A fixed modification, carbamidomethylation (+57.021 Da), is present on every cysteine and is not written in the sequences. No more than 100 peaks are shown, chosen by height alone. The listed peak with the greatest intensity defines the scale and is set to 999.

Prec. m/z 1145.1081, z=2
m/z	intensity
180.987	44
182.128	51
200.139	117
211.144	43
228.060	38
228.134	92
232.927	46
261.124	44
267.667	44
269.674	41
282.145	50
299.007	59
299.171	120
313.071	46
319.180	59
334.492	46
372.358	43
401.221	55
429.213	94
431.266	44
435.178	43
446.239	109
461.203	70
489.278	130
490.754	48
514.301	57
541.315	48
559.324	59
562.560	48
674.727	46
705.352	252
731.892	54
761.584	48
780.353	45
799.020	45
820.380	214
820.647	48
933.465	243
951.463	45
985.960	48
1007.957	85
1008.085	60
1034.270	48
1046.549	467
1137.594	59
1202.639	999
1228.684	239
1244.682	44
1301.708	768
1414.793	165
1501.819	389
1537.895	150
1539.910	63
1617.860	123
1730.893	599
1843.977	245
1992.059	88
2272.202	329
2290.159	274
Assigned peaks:
y4: 489.278
y6: 705.352
y7: 820.380
y8: 933.465
y9: 1046.549
y11: 1202.639
y12: 1301.708
y13: 1414.793
y14: 1501.819
y16: 1730.893
y17: 1843.977
b2: 228.134
b3: 299.171
b4: 446.239
b5: 559.324
b3-NH3: 282.145
b4-NH3: 429.213
b5-H2O: 541.315
a2: 200.139
internal-VAFI: 431.266
Proposed peptides: {"QVAFINDSIVGVLLDTDNLSR": 0.99}
PTMs: none | Chemical formula: C100H165N27O34 | Monoisotopic mass: 2288.2012 Da | Error: +0.2 ppm | Explained intensity: 64% | Bond coverage: 13 of 20 | Protein: Elongator complex protein 1 (IKI3, Q06706) | Species: Saccharomyces cerevisiae | Measured neutral mass: 2288.202 Da | Order not fixed by the main ion series: Q1-V2, N6-D7, G11-V12, T16-D17, N18-R21

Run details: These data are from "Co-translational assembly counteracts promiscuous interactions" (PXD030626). Sample from Saccharomyces cerevisiae. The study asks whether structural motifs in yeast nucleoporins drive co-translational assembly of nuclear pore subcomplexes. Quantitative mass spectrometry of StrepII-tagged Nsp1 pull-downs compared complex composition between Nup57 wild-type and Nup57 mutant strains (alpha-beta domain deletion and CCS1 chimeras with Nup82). Recorded for this sample: material: affinity pull-down eluate. enzyme=trypsin. What were the spectra measured on? Orbitrap Fusion Lumos. Fragment m/z values are singly charged equivalents where a charge could be assigned, and as recorded otherwise.